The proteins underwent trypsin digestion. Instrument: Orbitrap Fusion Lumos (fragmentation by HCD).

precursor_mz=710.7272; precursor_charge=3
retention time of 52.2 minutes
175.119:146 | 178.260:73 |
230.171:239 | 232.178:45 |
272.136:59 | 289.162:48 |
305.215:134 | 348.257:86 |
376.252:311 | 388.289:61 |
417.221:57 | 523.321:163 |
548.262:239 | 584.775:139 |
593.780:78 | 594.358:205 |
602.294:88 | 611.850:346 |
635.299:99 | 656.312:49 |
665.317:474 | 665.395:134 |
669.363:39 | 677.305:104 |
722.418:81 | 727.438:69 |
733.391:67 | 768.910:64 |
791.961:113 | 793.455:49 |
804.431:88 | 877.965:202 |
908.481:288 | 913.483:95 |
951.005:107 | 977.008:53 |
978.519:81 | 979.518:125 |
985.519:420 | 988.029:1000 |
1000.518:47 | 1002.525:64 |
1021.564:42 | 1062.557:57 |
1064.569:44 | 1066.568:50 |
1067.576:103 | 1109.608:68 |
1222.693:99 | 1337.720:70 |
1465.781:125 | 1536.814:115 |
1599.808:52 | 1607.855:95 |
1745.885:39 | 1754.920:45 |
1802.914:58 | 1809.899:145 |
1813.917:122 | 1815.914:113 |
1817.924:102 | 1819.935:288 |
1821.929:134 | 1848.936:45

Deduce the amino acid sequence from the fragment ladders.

The precursor, m/z 710.7272 with charge state 3+, has neutral mass 2129.160 Da.

y series | from C-terminus | start H2O + H+ (19.018):
y1 175.119: +156.101 = R
y2 289.162: +114.043 = N
y3 417.221: +128.059 = Q
y4 548.262: +131.041 = M
y5 677.305: +129.043 = E
y6 1109.608: +432.303 = K(+304.21)
y7 1222.693: +113.085 = L/I
y8 1337.720: +115.027 = D
y(n) 1465.781: +128.061 = a gap that fits Q, or A + G (order open)
y(n) 1536.814: +71.033 = A
y(n) 1607.855: +71.041 = A
y(n) 1754.920: +147.065 = F
From the end of the y ladder to the whole peptide (MH+): 375.25 = A with the terminal +304.21

b series, reading in from the N-terminus, initial value a proton (1.007):
b1 376.252: +375.245 = A with the terminal +304.21
b2 523.321: +147.069 = F
b3 594.358: +71.037 = A
b4 665.395: +71.037 = A
b5 722.418: +57.023 = G
b6 793.455: +71.037 = A
b7 908.481: +115.026 = D
b8 1021.564: +113.083 = L/I

(tmtpro)-AFAAGADIK(tmtpro)EMQNR is the matched peptide, and its calculated mass is 2129.155 Da. The ladders do not distinguish L from I.

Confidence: 0.99
Annotation:
m/z 611.850: y7 2+
m/z 376.252: b1
m/z 908.481: b7
m/z 548.262: y4
m/z 594.358: b3
m/z 877.965: y13 2+
m/z 523.321: b2
m/z 175.119: y1
m/z 305.215: cleaved tag
m/z 665.395: b4
m/z 1465.781: y10
m/z 1536.814: y11
m/z 791.961: b10 2+
m/z 677.305: y5
m/z 1222.693: y7
m/z 1607.855: y12
m/z 804.431: y12 2+
m/z 348.257: a1
m/z 722.418: b5
m/z 1337.720: y8
m/z 727.438: b9 2+
m/z 1109.608: y6
m/z 733.391: y10 2+
m/z 768.910: y11 2+
m/z 272.136: y2-NH3
m/z 417.221: y3
m/z 793.455: b6
m/z 289.162: y2
m/z 1754.920: y13
m/z 1021.564: b8
m/z 669.363: y8 2+